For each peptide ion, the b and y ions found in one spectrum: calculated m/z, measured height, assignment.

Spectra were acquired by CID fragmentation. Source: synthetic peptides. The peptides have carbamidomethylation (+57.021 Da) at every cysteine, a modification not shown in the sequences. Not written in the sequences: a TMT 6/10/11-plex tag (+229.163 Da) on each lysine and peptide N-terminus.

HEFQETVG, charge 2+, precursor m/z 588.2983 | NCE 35
<peaks>
386.203 44 "b4^2+",
450.724 200 "b5^2+",
496.272 22 "b2",
501.248 1000 "b6^2+",
533.257 22 "y5",
550.782 511 "b7^2+",
643.340 44 "b3",
771.399 67 "b4",
900.441 89 "b5",
1001.489 44 "b6"
</peaks>

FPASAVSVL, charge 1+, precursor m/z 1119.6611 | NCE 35
<peaks>
377.239 198 "b1",
474.291 25 "b2",
545.328 123 "b3",
632.361 235 "b4",
703.398 642 "b5",
743.430 198 "y8",
802.466 1000 "b6",
889.498 889 "b7",
988.567 852 "b8"
</peaks>

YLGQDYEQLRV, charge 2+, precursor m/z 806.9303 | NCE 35
<peaks>
274.187 40 "y2",
387.271 60 "y3",
393.234 1000 "b1",
506.318 720 "b2",
515.330 660 "y4",
563.339 300 "b3",
644.373 110 "y5",
691.398 670 "b4",
748.391 990 "b10^2+",
922.463 200 "y7",
969.488 310 "b6",
1050.521 100 "y8",
1098.531 720 "b7",
1107.543 780 "y9",
1220.627 650 "y10",
1226.589 310 "b8",
1339.673 130 "b9"
</peaks>

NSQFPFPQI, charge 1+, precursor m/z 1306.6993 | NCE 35
<peaks>
431.245 50 "b2",
559.304 310 "b3",
601.334 70 "y5",
706.372 890 "b4",
748.403 80 "y6",
803.425 80 "b5",
876.461 10 "y7",
950.493 1000 "b6",
1047.546 20 "b7",
1175.605 410 "b8"
</peaks>